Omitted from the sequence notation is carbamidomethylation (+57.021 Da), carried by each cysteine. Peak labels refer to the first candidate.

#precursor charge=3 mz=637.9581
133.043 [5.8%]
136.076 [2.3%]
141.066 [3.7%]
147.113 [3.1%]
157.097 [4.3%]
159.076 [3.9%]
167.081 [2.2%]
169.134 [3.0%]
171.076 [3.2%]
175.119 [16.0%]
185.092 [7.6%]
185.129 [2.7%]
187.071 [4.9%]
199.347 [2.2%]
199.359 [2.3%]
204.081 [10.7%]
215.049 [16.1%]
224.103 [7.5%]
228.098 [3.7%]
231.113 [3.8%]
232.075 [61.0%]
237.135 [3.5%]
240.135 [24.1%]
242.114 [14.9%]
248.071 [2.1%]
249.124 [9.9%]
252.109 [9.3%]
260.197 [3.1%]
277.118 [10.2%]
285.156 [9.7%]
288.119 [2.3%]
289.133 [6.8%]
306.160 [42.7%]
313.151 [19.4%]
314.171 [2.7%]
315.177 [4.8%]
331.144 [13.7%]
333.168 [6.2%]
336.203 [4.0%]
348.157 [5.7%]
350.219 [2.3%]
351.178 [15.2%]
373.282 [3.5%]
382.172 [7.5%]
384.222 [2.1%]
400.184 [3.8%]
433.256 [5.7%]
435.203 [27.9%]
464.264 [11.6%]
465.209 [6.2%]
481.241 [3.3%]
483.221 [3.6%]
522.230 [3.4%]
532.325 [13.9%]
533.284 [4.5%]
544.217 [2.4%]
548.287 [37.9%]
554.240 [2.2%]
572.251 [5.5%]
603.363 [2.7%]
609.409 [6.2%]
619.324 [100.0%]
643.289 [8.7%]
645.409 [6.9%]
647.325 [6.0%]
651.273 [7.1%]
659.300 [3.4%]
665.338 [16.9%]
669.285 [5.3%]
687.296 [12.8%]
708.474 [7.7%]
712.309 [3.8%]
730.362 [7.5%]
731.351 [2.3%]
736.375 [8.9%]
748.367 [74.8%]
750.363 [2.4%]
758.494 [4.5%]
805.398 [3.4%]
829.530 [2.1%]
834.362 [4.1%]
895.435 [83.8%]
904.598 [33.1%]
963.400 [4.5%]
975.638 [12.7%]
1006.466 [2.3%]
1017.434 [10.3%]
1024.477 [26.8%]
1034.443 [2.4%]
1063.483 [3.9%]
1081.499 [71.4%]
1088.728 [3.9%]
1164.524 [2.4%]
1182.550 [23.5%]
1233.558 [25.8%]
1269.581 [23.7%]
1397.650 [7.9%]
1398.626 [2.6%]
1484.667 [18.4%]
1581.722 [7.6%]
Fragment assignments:
| m/z | ion |
|---|---|
| 175.119 | y1 |
| 306.160 | y2 |
| 435.203 | y3 |
| 548.287 | y4 |
| 619.324 | y5 |
| 748.367 | y6 |
| 895.435 | y7 |
| 1024.477 | y8 |
| 1081.499 | y9 |
| 1182.550 | y10 |
| 1269.581 | y11 |
| 1397.650 | y13 |
| 1484.667 | y14 |
| 1581.722 | y15 |
| 232.075 | b2 |
| 331.144 | b3 |
| 572.251 | b6 |
| 643.289 | b7 |
| 1017.434 | b11 |
| 289.133 | y2-NH3 |
| 730.362 | y6-H2O |
| 1006.466 | y8-H2O |
| 1063.483 | y9-H2O |
| 554.240 | b6-H2O |
| 712.309 | b8-H2O |
| 204.081 | a2 |
| 141.066 | int AS-H2O |
| 157.097 | int PS-CO |
| 159.076 | int AS |
| 167.081 | int PS-H2O |
| 185.092 | int PS |
| 185.129 | int AL |
| 187.071 | int GE |
| 224.103 | int PSG-H2O |
| 242.114 | int PSG |
| 249.124 | int EF-CO |
| 277.118 | int EF |
| 288.119 | int TGE |
| 313.151 | int PSGA |
| 314.171 | int EAL |
| 348.157 | int FEA |
| 400.184 | int PSGAS |
| 133.043 | imm C(cam) |
ID: ACVPSGASTGEFEALEMR
Confidence in the match: 0.99
Modified residues: only the fixed ones
Elemental formula: C79H126N22O29S2
Calculated mass: 1910.8502 Da
Explained intensity: 68%
Neutral mass: 1910.852 Da
Likely interfering peptide: HNVISNASCTTNCLAPVVHVILK, 4+, precursor 637.59. Ions: y1 147.113, b2 252.109, y2 260.197, b3 351.178, y3 373.282, b4 464.264, y5 609.409, b6 665.338, y6 708.474, b7 736.375, y8 904.598, y9 975.638, y10 1088.728

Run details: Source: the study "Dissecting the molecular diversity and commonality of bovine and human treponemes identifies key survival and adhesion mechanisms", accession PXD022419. Sample conditions: organism: Treponema phagedenis; material: cell pellet. The protease here was trypsin. Instrument | Q Exactive.